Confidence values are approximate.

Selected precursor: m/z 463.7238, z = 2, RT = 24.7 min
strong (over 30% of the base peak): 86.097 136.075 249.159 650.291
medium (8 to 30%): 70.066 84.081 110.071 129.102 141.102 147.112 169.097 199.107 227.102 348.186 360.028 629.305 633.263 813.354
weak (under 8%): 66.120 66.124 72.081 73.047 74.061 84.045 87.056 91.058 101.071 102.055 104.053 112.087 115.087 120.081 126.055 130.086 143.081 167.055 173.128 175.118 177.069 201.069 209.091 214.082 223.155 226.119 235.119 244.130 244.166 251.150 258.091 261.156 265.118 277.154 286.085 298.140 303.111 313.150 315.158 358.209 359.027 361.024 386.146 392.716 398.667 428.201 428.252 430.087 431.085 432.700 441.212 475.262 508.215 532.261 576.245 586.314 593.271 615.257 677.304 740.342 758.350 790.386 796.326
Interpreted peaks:
70.066: imm. P
84.045: imm. E-H2O
84.081: imm. K-NH3
87.056: imm. N
102.055: imm. E
129.102: y1-H2O
130.086: y1-NH3
141.102: a2
147.112: y1
169.097: b2
244.166: y2
298.140: b3
315.158: y5^2
358.209: y3
428.201: y7^2
532.261: y4
629.305: y5
740.342: y6-H2O
758.350: y6
Plausible peptides:
#1 APEPC[+71.0371]NPK - 0.75

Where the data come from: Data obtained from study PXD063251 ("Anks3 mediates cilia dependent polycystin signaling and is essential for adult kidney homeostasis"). Organism(s): Mus musculus. Sample details: strain: Pkd1 flox/flox; Pax8rtTA; TetOCre; material: primary kidney cell culture; extract: anti-Anks3 immunoprecipitate, 75 kDa gel band. Peptides were generated by digestion with trypsin. Data were collected on Q Exactive Plus.